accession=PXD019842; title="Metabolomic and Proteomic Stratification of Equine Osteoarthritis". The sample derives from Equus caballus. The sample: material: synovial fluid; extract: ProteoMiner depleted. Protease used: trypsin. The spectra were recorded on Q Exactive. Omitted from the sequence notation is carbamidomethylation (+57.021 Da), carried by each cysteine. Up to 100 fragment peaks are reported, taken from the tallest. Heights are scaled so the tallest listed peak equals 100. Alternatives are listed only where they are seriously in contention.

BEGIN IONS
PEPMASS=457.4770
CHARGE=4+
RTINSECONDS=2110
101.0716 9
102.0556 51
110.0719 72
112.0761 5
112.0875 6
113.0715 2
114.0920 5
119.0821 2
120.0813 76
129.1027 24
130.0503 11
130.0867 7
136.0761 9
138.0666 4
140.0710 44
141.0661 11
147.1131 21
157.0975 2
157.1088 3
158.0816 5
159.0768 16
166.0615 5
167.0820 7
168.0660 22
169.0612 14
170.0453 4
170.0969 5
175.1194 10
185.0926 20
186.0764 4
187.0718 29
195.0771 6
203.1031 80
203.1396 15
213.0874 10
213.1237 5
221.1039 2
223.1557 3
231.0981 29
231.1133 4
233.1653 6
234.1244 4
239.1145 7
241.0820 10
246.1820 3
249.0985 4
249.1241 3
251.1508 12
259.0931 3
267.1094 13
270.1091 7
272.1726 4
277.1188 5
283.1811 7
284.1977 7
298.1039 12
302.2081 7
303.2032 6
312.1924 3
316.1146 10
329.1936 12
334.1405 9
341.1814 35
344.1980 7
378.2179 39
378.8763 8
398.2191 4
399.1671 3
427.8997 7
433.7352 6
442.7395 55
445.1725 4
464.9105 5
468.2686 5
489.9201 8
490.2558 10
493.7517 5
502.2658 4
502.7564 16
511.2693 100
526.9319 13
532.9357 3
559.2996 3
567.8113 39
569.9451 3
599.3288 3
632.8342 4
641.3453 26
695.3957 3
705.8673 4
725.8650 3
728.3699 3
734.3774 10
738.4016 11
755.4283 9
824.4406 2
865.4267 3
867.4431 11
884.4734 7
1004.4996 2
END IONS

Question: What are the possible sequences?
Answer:
* TEEGEFLHEGGGVRGPR (99%)

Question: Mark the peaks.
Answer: 175.1194 [y1 +R] | 272.1726 [y2 +P] | 329.1936 [y3 +G] | 755.4283 [y8] | 378.2179 [y8 2+] | 884.4734 [y9 +E] | 442.7395 [y9 2+] | 511.2693 [y10 2+ +H] | 341.1814 [y10 3+] | 567.8113 [y11 2+ +L] | 378.8763 [y11 3+] | 641.3453 [y12 2+ +F] | 427.8997 [y12 3+] | 705.8673 [y13 2+ +E] | 734.3774 [y14 2+ +G] | 489.9201 [y14 3+] | 532.9357 [y15 3+ +E] | 231.0981 [b2 +TE] | 157.1088 [y1-H2O] | 468.2686 [y4-NH3] | 738.4016 [y8-NH3] | 867.4431 [y9-NH3] | 433.7352 [y9-H2O 2+] | 1004.4996 [y10-NH3] | 502.2658 [y10-H2O 2+] | 502.7564 [y10-NH3 2+] | 559.2996 [y11-NH3 2+] | 632.8342 [y12-NH3 2+] | 725.8650 [y14-NH3 2+] | 213.0874 [b2-H2O] | 203.1031 [a2] | 129.1027 [int. GV-CO] | 157.0975 [int. GV] | 159.0768 [int. EG-CO] | 169.0612 [int. EG-H2O] | 187.0718 [int. EG] | 223.1557 [int. LH-CO] | 239.1145 [int. HE-CO] | 241.0820 [int. EE-H2O] | 249.0985 [int. HE-H2O] | 249.1241 [int. EF-CO] | 251.1508 [int. LH] | 259.0931 [int. EE] | 267.1094 [int. HE] | 277.1188 [int. EF] | 298.1039 [int. EEG-H2O] | 316.1146 [int. EEG] | 334.1405 [int. GEF] | 398.2191 [int. FLH] | 102.0556 [E immonium] | 110.0719 [H immonium] | 112.0875 [R-NH3 immonium] | 120.0813 [F immonium] | 490.2558 [y14 3+ iso1]

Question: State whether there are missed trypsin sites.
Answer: 1 missed: after R14.

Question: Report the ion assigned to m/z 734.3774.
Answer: That's y14 2+ at m/z 734.3774, in other words the last 14 residues (GEFLHEGGGVRGPR), charge 2+.